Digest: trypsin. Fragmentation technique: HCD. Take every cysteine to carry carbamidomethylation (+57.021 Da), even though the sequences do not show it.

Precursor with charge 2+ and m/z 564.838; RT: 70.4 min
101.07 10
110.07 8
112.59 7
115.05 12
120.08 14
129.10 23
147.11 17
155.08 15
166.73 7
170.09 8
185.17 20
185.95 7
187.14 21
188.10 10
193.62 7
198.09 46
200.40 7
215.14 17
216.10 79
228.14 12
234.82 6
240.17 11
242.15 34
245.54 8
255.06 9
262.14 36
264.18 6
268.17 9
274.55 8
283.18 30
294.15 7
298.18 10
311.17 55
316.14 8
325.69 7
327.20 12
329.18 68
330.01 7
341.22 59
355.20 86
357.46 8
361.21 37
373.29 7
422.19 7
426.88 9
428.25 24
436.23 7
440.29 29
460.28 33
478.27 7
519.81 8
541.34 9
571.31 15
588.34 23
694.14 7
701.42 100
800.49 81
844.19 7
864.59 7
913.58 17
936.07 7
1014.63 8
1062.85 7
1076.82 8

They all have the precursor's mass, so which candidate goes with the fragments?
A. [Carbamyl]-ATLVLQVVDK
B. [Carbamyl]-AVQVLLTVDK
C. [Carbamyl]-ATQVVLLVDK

[Carbamyl]-ATLVLQVVDK, labeled A. For the b and y ions, the match counts are 14 for A, 5 for B and 7 for C.

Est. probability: 0.99
Identified fragments: {"Q immonium": 101.07, "b1": 115.05, "y1-H2O": 129.10, "y1": 147.11, "TL-CO internal": 187.14, "a2": 188.10, "b2-H2O": 198.09, "TL internal": 215.14, "b2": 216.10, "QV internal": 228.14, "LQ internal": 242.15, "y2": 262.14, "b3-H2O": 311.17, "QVV internal": 327.20, "b3": 329.18, "VLQ internal": 341.22, "y3": 361.21, "b4": 428.25, "VLQV internal": 440.29, "y4": 460.28, "b5": 541.34, "y5-NH3": 571.31, "y5": 588.34, "y6": 701.42, "y7": 800.49, "y8": 913.58, "y9": 1014.63}